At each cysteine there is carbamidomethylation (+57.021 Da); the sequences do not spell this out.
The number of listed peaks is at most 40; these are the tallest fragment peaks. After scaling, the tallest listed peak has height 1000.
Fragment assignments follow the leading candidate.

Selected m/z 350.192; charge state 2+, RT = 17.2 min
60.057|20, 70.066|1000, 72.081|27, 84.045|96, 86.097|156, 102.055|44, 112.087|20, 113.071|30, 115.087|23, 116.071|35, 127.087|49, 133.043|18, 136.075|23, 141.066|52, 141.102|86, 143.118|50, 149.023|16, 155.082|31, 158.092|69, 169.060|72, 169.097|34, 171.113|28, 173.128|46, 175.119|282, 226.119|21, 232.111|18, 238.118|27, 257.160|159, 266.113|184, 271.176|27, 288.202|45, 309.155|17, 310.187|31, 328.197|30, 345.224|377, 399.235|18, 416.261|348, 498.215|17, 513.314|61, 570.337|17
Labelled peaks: 70.066: Imm-P, 84.045: Imm-E-H2O, 86.097: Imm-L/I, 102.055: a1, 112.087: Imm-R-NH3, 127.087: int. GP-CO, 141.102: int. PA-CO, 143.118: int. GL-CO, 155.082: int. GP, 158.092: y1-NH3, 169.060: b2-H2O, 169.097: int. PA, 171.113: int. GL, 175.119: y1, 226.119: int. GPA, 257.160: y5^2, 266.113: b3-H2O, 271.176: y2-NH3, 288.202: y2, 328.197: y3-NH3, 345.224: y3, 399.235: y4-NH3, 416.261: y4, 513.314: y5, 570.337: y6
Best candidate: EGPAGLR, 0.99
Modified residues: none; Explained intensity: 89%; Cleavages seen: 6 of 6; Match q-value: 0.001; From protein: Collagen alpha-3(V) chain (COL5A3, P25940); Location: 970-976; Species: Homo sapiens

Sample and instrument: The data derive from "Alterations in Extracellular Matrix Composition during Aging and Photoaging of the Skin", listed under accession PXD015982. Material from Homo sapiens was analysed. Sample conditions: material: skin, inner arm (sun-protected). The digesting enzyme was trypsin. Mass spectrometer used: LTQ Orbitrap Velos.